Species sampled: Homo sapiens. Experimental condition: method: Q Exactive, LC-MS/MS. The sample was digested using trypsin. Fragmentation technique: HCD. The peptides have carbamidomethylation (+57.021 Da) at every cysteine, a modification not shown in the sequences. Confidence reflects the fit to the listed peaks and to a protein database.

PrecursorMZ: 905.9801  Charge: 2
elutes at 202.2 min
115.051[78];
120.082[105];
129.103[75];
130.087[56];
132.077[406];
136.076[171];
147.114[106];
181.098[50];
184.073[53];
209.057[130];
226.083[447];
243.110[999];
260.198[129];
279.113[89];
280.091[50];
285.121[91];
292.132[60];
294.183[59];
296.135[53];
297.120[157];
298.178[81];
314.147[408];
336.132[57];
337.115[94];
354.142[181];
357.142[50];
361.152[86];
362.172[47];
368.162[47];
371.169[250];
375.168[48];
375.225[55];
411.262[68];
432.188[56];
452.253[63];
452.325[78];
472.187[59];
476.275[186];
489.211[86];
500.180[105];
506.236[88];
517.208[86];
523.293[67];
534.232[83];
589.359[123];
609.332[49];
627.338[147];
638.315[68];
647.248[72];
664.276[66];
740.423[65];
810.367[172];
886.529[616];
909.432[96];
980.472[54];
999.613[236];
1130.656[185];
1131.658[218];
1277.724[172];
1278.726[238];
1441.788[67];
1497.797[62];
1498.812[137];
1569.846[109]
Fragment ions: {"120.082": "imm F", "129.103": "y1-H2O", "130.087": "y1-NH3", "136.076": "imm Y", "147.114": "y1", "226.083": "b2-NH3", "243.110": "b2", "260.198": "y2", "292.132": "int AGY", "296.135": "b3-H2O", "297.120": "b3-NH3", "298.178": "int PTV", "314.147": "b3", "354.142": "b4-NH3", "368.162": "int GYF", "371.169": "b4", "375.225": "y3", "411.262": "int LPTV", "476.275": "y4", "506.236": "a5", "517.208": "b5-NH3", "534.232": "b5", "589.359": "y5", "627.338": "int PTVITD", "664.276": "b6-NH3", "886.529": "y8", "999.613": "y9", "1130.656": "y10", "1131.658": "y10 M+1", "1277.724": "y11", "1278.726": "y11 M+1", "1497.797": "y13"}
Candidates:
1. NQAGYFMLPTVITDIK: 0.99
Modifications: none
Elemental formula: C83H131N19O24S
Precursor error: +6.7 ppm
Share of listed intensity explained: 68%
Taxon: Homo sapiens
Precursor neutral mass: 1809.946 Da
Order not fixed by the main ion series: N1-Q2, P9-V11